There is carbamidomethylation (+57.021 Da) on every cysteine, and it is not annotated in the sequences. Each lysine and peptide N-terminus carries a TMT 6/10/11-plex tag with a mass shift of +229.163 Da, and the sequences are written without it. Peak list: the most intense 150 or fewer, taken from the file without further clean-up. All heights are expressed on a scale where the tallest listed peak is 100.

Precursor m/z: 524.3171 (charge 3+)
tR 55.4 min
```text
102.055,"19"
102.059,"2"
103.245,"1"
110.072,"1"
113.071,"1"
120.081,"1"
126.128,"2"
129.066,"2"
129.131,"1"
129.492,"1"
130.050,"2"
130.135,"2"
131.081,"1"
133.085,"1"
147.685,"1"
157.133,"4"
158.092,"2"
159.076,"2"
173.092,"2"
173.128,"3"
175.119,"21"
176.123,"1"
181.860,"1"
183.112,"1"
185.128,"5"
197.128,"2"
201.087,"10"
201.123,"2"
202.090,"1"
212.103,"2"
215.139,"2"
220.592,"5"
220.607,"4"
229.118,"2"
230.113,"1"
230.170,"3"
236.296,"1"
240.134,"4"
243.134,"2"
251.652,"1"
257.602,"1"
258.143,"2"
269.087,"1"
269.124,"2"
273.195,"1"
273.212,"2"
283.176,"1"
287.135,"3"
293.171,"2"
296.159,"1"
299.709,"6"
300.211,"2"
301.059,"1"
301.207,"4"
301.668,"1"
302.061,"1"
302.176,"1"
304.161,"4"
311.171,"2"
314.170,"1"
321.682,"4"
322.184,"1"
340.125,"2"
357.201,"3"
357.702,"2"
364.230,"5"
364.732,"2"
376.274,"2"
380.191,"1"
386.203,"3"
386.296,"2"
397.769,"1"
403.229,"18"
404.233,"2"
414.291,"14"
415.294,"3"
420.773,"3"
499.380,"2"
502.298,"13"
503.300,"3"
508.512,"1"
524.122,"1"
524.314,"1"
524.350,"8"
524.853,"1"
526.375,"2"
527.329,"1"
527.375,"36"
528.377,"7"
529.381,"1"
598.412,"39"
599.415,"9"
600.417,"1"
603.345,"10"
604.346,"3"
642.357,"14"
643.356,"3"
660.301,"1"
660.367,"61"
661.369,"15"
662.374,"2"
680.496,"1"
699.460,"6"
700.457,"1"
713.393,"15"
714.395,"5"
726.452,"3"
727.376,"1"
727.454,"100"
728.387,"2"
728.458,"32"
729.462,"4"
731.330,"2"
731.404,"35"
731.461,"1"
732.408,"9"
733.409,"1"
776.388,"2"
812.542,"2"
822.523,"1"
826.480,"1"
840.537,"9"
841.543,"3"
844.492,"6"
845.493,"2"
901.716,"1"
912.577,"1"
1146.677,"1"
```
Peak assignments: 175.119: y(1), 304.161: y(2), 403.229: y(3), 502.298: y(4), 251.652: y(4)++, 603.345: y(5), 302.176: y(5)++, 660.367: y(6), 731.404: y(7), 844.492: y(8), 301.207: b(1), 414.291: b(2), 527.375: b(3), 598.412: b(4), 727.454: b(5), 840.537: b(6), 158.092: y(1)-NH3, 287.135: y(2)-NH3, 386.203: y(3)-NH3, 293.171: y(5)-H2O++, 642.357: y(6)-H2O, 321.682: y(6)-H2O++, 713.393: y(7)-H2O, 357.201: y(7)-H2O++, 826.480: y(8)-H2O, 822.523: b(6)-H2O, 273.212: a(1), 386.296: a(2), 499.380: a(3), 699.460: a(5), 812.542: a(6), 524.314: precursor+++, 129.066: int(AG), 131.081: int(GT-CO), 157.133: int(LA-CO), 159.076: int(GT), 173.092: int(AE-CO), 173.128: int(TV-CO), 183.112: int(TV-H2O), 185.128: int(LA), 201.087: int(AE), 201.123: int(TV), 212.103: int(AGT-H2O), 215.139: int(EL-CO), 229.118: int(VE), 230.113: int(AGT), 240.134: int(GTV-H2O), 243.134: int(EL), 258.143: int(GTV), 296.159: int(LAE-H2O), 314.170: int(LAE), 102.055: imm. E, 230.170: cleaved tag, 126.128: tag reporter, 129.131: tag reporter, 130.135: tag reporter, 176.123: y(1) isotope, 202.090: int(AE) isotope, 322.184: y(6)-H2O++ isotope, 357.702: y(7)-H2O++ isotope, 404.233: y(3) isotope, 415.294: b(2) isotope, 503.300: y(4) isotope, 528.377: b(3) isotope, 529.381: b(3) 2nd isotope, 599.415: b(4) isotope, 600.417: b(4) 2nd isotope, 604.346: y(5) isotope, 643.356: y(6)-H2O isotope, 661.369: y(6) isotope, 662.374: y(6) 2nd isotope, 700.457: a(5) isotope, 714.395: y(7)-H2O isotope, 728.458: b(5) isotope, 729.462: b(5) 2nd isotope, 732.408: y(7) isotope, 733.409: y(7) 2nd isotope, 841.543: b(6) isotope, 845.493: y(8) isotope
Candidate sequences:
  ALLAELAGTVVER | 0.99
Chemical formula: C67[13C]4H124N17[15N]O21
Monoisotopic mass: 1569.9293 Da
Bond coverage: 12 of 12
Precursor neutral mass: 1569.929 Da

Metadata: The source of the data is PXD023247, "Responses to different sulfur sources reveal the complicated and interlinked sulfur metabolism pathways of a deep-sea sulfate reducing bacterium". The sample comes from Oceanidesulfovibrio marinus. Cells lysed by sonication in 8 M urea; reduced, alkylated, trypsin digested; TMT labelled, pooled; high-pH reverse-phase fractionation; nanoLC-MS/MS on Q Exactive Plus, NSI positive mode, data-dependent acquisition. Recorded for this sample: run type: fraction series; strain: CS1; material: cells. Digestion: trypsin. These are HCD spectra acquired on Q Exactive Plus.